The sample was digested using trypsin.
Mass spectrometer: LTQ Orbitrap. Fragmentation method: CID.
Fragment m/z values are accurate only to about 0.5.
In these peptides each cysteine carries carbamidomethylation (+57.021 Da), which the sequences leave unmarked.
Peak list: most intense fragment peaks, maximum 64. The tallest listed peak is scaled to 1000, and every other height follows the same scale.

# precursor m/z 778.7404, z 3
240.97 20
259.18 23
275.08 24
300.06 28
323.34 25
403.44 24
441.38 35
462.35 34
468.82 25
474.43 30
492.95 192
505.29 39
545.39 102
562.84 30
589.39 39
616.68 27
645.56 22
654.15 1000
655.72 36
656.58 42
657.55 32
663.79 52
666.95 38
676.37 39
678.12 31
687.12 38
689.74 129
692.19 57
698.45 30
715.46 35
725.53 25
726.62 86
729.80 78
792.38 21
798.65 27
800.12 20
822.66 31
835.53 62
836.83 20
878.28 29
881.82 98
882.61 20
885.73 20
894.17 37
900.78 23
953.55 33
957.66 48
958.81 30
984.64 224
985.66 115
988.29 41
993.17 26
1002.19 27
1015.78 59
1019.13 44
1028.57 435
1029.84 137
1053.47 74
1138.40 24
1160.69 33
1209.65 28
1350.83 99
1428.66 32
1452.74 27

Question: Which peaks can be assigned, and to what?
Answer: {"403.44": "y4", "474.43": "y5", "545.39": "y6", "984.64": "y11", "492.95": "y11^2", "1209.65": "y13", "654.15": "y14^2", "689.74": "y15^2", "1028.57": "b10", "1350.83": "b13", "1002.19": "b21^2", "666.95": "b13-H2O^2", "985.66": "y11 iso1"}

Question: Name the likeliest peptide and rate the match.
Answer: TSDPTEKVVAPPQPEAAAAAAGQK - 99%

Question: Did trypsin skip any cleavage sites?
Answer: Uncut after K7; total 1.

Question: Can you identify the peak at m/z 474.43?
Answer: The ion y5 accounts for m/z 474.43: the last 5 residues (AAGQK), charge 1+.

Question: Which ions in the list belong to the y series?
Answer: y4, y5, y6, y11, y13, y14 and y15.